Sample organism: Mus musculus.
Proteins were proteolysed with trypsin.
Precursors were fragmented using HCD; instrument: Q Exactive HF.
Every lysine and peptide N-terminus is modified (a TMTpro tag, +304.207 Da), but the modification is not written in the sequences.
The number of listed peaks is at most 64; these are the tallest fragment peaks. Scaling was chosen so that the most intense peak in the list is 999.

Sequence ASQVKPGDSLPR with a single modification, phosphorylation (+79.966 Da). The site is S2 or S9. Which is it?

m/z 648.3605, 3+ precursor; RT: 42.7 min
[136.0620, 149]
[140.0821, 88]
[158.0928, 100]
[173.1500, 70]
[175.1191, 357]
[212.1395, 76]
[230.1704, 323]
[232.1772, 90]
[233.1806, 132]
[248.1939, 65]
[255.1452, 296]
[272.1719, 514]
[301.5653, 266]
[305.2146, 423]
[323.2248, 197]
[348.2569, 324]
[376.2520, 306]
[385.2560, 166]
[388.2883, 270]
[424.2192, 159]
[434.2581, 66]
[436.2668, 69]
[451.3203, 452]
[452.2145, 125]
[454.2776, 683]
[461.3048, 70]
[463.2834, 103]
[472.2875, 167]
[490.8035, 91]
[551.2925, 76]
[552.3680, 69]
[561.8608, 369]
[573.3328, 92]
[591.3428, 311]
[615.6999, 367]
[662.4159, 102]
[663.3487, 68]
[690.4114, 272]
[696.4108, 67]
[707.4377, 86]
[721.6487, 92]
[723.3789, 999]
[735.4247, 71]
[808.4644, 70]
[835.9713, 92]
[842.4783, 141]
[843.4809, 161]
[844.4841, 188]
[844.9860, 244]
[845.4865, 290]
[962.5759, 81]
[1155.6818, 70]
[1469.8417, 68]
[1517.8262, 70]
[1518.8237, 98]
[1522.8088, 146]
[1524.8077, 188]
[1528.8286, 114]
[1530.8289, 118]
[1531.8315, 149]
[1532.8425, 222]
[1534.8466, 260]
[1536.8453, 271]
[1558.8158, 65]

Fits S9, not S2: b_5++ at 561.8608, b_3 at 591.3428 and b_4 at 690.4114. site: S9 | peptide: ASQVKPGDS[Phospho]LPR.

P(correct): 0.99
Matched peaks:
y_1-NH3: 158.09
y_1: 175.12
y_2-NH3: 255.15
y_2: 272.17
cleaved tag: 305.21
a_1: 348.26
b_1: 376.25
y_3: 385.26
y_4-H3PO4: 454.28
b_2: 463.28
b_5++: 561.86
b_3-H2O: 573.33
b_3: 591.34
precursor-H3PO4+++: 615.70
a_4: 662.42
b_4: 690.41
b_8++: 696.41
y_7-H3PO4: 723.38
y_11-H3PO4++: 735.42
y_8-H3PO4: 1155.68
y_11-H3PO4: 1469.84
a_9: 1530.83
a_9 13C: 1531.83
a_9 13C2: 1532.84
b_9: 1558.82